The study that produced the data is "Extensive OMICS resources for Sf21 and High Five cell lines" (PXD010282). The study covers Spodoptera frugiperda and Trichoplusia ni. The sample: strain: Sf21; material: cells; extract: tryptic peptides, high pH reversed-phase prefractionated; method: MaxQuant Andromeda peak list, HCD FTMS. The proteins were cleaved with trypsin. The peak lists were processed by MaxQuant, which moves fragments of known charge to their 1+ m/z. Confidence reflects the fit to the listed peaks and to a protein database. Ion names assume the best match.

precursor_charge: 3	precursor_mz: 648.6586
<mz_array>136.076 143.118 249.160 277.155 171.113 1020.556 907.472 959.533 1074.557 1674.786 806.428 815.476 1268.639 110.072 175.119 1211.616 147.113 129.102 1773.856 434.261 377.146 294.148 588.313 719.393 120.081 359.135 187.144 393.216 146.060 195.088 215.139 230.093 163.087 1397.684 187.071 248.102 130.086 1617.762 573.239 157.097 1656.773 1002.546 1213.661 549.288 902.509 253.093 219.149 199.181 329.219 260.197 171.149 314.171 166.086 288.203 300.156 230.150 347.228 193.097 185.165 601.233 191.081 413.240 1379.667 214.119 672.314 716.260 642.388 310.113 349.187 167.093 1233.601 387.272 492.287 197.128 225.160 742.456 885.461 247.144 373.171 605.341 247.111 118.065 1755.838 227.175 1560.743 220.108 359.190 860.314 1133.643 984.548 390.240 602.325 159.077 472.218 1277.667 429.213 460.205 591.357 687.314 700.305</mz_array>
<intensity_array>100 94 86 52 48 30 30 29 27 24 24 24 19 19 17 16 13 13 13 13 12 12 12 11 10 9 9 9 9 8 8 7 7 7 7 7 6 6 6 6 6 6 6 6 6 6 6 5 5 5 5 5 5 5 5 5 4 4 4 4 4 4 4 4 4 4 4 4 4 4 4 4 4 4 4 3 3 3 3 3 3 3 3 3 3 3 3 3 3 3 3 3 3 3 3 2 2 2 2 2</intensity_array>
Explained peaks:
- y_1, 175.119
- y_2, 288.203
- y_3, 387.272
- y_4, 605.341
- y_6, 815.476
- y_7, 902.509
- y_8, 959.533
- y_9, 1074.557
- y_10, 1211.616
- y_11, 1268.639
- y_12, 1397.684
- y_13, 1560.743
- y_14, 1617.762
- y_15, 1674.786
- y_16, 1773.856
- b_2, 171.113
- b_16, 1656.773
- y_4-NH3, 588.313
- y_12-H2O, 1379.667
- y_16-H2O, 1755.838
- a_2, 143.118
- internal VG-CO, 129.102
- internal VG, 157.097
- internal EG-CO, 159.077
- internal GH-CO, 167.093
- internal EG, 187.071
- internal GH, 195.088
- internal VGG, 214.119
- internal HD, 253.093
- internal GHD, 310.113
- internal PLW[+31.9898], 429.213
- imm(H), 110.072
- imm(Y), 136.076
Ranked matches:
  AVVGGYEGHDGSPLW[+31.9898]VIR (prob. 0.90)
Elemental formula: C87H130N24O27
Error: +0.1 ppm
Share of listed intensity explained: 50%
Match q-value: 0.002
Precursor neutral mass: 1942.954 Da
Residues whose order the peaks leave open: A1-V2, P13-L14